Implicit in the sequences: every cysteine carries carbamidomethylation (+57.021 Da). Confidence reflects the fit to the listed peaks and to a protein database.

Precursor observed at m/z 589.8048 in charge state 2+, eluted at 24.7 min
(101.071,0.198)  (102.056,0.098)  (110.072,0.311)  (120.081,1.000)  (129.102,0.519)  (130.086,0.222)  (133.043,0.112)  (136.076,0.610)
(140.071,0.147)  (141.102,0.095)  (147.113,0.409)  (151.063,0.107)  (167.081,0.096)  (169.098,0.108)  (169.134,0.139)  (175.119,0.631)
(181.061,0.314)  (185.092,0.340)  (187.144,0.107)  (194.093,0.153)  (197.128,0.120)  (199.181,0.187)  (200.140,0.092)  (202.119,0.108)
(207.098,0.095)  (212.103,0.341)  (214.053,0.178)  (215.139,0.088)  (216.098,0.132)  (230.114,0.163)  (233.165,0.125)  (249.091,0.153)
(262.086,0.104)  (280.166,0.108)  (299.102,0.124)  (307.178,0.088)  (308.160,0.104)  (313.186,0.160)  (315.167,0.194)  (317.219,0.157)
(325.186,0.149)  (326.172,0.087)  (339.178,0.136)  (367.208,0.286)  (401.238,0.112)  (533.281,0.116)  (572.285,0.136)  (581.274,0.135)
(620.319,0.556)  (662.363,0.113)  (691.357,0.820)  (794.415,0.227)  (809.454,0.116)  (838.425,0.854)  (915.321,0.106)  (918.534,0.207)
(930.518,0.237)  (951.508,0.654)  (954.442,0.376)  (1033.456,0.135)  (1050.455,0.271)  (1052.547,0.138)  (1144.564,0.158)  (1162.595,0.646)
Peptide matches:
  TM(+15.99)EEILEGLK, strong
Modified residues: oxidation on M2; Elemental formula: C50H87N11O19S; Theoretical neutral mass: 1177.5900 Da; Share of listed intensity explained: 15%; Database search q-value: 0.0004; Protein match: Serine protease inhibitor A3K (Serpina3k, P07759); Organism: Mus musculus; Precursor neutral mass: 1177.595 Da; Order not shown by the fragments: T1-M2, E4-E7, G8-L9
Fragment ions: {"147.113": "y1", "317.219": "y3", "401.238": "y7^2", "930.518": "y8", "249.091": "b2", "129.102": "y1-H2O", "130.086": "y1-NH3", "185.092": "b2-CH4SO", "102.056": "E immonium"}

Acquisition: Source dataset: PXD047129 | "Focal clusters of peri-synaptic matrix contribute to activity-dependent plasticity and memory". The sample was sourced from Mus musculus. Enzyme: trypsin. Instrument for these spectra: Q Exactive HF.